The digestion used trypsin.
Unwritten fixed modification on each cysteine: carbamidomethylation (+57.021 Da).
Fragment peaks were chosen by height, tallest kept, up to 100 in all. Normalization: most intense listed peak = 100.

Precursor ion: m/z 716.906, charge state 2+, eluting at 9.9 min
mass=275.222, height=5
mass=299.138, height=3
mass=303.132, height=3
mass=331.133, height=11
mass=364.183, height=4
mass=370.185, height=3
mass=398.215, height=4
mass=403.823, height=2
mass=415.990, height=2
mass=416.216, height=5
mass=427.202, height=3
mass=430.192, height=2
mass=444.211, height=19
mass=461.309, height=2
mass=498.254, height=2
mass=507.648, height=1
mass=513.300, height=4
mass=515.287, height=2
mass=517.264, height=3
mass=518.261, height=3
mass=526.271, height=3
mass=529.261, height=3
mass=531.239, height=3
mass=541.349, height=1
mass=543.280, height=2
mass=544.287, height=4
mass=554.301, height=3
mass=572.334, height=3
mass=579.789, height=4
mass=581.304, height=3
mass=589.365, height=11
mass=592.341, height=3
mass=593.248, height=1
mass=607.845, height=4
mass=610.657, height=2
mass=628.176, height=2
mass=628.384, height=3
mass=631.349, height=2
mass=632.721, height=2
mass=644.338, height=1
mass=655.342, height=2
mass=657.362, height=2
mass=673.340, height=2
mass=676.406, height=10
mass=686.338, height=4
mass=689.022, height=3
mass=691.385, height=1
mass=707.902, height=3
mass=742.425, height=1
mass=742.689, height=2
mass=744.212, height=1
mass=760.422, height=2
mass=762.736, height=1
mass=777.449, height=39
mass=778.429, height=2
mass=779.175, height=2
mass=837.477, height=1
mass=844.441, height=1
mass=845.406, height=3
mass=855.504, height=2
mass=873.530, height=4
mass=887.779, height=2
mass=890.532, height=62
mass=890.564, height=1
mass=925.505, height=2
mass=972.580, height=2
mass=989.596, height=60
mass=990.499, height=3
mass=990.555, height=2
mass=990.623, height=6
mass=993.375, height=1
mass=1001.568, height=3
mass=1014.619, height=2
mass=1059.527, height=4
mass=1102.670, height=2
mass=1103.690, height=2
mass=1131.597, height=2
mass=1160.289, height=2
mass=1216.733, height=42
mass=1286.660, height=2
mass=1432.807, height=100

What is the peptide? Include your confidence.
SEGGIVLTSQSVKK (high)

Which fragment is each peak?
mz,ion
1432.807,precursor+
890.532,y8+
989.596,y9+
1216.733,y12+
777.449,y7+
444.211,b5+
589.365,y5+
676.406,y6+
416.216,a5+
1059.527,b11+
572.334,y5-NH3+
303.132,internal SQS
707.902,precursor-H2O++
543.280,b6+
1102.670,y10+
972.580,y9-NH3+
461.309,y4+
760.422,y7-NH3+
844.441,b9+

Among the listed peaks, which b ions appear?
b5, b6, b9 and b11.